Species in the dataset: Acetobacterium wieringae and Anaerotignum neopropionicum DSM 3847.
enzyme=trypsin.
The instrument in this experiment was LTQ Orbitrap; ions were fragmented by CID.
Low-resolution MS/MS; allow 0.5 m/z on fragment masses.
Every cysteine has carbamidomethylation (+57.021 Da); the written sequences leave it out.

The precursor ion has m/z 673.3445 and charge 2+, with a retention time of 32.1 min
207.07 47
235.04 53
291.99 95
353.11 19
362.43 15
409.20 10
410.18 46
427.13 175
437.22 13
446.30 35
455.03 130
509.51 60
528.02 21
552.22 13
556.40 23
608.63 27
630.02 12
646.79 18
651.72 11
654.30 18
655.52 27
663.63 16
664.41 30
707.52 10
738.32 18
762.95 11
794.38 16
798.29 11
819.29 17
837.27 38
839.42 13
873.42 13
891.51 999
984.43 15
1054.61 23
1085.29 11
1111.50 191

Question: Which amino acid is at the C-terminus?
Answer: Residue: lysine (K).

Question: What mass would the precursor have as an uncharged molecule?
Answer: It is 1344.674 Da, since (m/z − 1.00728) × 2 gives that value.

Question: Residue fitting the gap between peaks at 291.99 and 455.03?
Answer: Subtraction gives 163.04, which matches the residue mass of tyrosine (Y) (163.06).

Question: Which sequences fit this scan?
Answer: SFGYPSVVFTNK
Confidence: very high

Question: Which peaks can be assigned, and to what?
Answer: [(207.07, "a2"), (235.04, "b2"), (291.99, "b3"), (427.13, "a4"), (446.30, "y8^2+"), (455.03, "b4"), (528.02, "y9^2+"), (556.40, "y10^2+"), (664.41, "parent-H2O^2+"), (837.27, "b8"), (891.51, "y8"), (1054.61, "y9"), (1111.50, "y10")]

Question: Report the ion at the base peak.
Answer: Peak at m/z 891.51, assigned y8: the last 8 residues (PSVVFTNK), charge 1+.

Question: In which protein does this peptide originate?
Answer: Acetyl-CoA decarbonylase/synthase complex subunit gamma (LNN31_14570, A0ABY6HCC1, Acetobacterium wieringae), residues 256 to 267 (not unique: other genes encoding it, 1).

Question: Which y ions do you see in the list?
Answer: y8, y9 and y10.